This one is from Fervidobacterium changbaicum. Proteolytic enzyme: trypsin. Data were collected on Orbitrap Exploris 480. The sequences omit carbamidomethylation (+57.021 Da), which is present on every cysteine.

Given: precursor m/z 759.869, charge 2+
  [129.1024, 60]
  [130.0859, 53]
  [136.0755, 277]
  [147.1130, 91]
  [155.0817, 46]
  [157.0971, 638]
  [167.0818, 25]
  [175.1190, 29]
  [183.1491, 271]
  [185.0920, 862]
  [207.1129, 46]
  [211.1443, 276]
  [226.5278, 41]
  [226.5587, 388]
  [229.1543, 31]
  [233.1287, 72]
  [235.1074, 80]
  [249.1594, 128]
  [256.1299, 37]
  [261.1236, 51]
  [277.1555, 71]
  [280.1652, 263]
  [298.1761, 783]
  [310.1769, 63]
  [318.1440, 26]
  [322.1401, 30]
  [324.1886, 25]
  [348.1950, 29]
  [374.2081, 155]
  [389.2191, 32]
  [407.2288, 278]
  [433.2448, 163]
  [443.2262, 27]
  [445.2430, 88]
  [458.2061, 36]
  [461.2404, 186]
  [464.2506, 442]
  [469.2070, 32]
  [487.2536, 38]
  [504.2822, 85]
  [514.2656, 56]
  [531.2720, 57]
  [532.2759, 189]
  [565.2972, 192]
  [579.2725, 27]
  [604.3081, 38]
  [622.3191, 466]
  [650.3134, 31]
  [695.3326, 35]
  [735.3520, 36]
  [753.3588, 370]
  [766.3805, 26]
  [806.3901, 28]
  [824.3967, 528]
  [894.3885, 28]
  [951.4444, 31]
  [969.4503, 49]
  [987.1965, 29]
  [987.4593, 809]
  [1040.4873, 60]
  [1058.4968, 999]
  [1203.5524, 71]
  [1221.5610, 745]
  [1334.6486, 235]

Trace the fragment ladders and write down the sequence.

A neutral mass of 1517.723 Da follows from the precursor at m/z 759.869 with charge 2+.

Beginning at water plus a proton (19.018), read the y ions from the C-terminus:
y1 147.1130: +128.0952 = K
y2 310.1769: +163.0639 = Y
y3 407.2288: +97.0519 = P
y4 464.2506: +57.0218 = G
y5 565.2972: +101.0466 = T
y6 622.3191: +57.0219 = G
y7 753.3588: +131.0397 = M
y8 824.3967: +71.0379 = A
y9 987.4593: +163.0626 = Y
y10 1058.4968: +71.0375 = A
y11 1221.5610: +163.0642 = Y
y12 1334.6486: +113.0876 = L/I
Remainder from the last y ion to MH+: 184.08 = a gap consistent with P + S

For the b series, read from the N-terminus and start from a proton (1.007):
b2 185.0920: +184.0847 = a gap consistent with P + S
b3 298.1761: +113.0841 = L/I
b4 461.2404: +163.0643 = Y
b5 532.2759: +71.0355 = A
b6 695.3326: +163.0567 = Y
b7 766.3805: +71.0479 = A

Combined: <184.0847>LYAYAMGTGPYK. These steps give only the mass of each gap. Read L as L or I.

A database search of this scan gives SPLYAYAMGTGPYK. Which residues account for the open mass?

184.0847 Da is SP, whose residues add up to 184.085.
Its calculated mass is 1517.722 Da, and the precursor gives 1517.723.

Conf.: secure
Annotated peaks:
1058.4968	y10
185.0920	b2
987.4593	y9
298.1761	b3
1221.5610	y11
157.0971	a2
824.3967	y8
622.3191	y6
464.2506	y4
753.3588	y7
407.2288	y3
136.0755	Y immonium
211.1443	PL internal
183.1491	PL-CO internal
280.1652	b3-H2O
1334.6486	y12
565.2972	y5
532.2759	b5
461.2404	b4
433.2448	a4
374.2081	PLY internal
249.1594	LY-CO internal
147.1130	y1
445.2430	PLYA internal
504.2822	a5
235.1074	YA internal
233.1287	PY-CO internal
277.1555	LY internal
1203.5524	y11-H2O
310.1769	y2
129.1024	y1-H2O
1040.4873	y10-H2O
514.2656	b5-H2O
130.0859	y1-NH3
261.1236	PY internal
969.4503	y9-H2O
155.0817	GP internal
207.1129	YA-CO internal
604.3081	y6-H2O
256.1299	TGP internal
735.3520	y7-H2O
695.3326	b6
469.2070	YAYA internal
389.2191	y3-H2O
806.3901	y8-H2O
443.2262	b4-H2O
766.3805	b7
318.1440	GPY internal
167.0818	b2-H2O